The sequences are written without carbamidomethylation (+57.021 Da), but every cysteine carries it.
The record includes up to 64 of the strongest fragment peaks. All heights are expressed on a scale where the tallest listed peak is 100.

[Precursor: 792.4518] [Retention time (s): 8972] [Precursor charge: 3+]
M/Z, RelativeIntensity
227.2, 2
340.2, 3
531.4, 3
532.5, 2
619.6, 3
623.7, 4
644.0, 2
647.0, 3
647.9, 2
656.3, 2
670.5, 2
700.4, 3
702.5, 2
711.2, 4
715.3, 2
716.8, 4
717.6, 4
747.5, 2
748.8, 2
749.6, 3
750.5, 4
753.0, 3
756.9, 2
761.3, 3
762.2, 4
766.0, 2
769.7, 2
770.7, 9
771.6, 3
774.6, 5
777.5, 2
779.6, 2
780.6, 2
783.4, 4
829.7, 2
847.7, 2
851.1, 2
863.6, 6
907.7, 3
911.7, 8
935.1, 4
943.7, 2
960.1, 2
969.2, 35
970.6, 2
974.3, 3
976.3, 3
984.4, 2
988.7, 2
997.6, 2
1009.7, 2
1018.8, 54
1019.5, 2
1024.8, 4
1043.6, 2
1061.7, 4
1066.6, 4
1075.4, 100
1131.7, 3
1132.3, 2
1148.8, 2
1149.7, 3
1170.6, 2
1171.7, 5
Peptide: ILIVDDQYGIRILLNEVFNK (99%)
Molecular formula: C110H179N27O31; Precursor error: +3.2 ppm; Share of listed intensity explained: 61%; Protein: Sporulation initiation phosphotransferase F (spo0F, P06628); Position in protein: 6-25; Protein's organism: Bacillus subtilis
Peak assignments: 750.5 = y6 | 863.6 = y7 | 623.7 = y10++ | 911.7 = y15++ | 969.2 = y16++ | 1018.8 = y17++ | 1075.4 = y18++ | 1131.7 = y19++ | 227.2 = b2 | 340.2 = b3 | 644.0 = b11++ | 935.1 = b16++

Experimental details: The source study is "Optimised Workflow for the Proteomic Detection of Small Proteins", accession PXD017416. The sample comes from Bacillus subtilis subsp. subtilis str. 168. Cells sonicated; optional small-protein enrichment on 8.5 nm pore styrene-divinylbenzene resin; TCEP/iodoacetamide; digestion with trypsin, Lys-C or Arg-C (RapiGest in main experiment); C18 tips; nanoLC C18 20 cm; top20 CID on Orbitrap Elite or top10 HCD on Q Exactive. Experimental condition: strain: 168 trp+; material: cells; extract: Lys-C digest; method: LTQ Orbitrap Elite, CID. The digestion used trypsin. Fragmentation = CID. Fragment masses are of low resolution, good to about 0.5 m/z.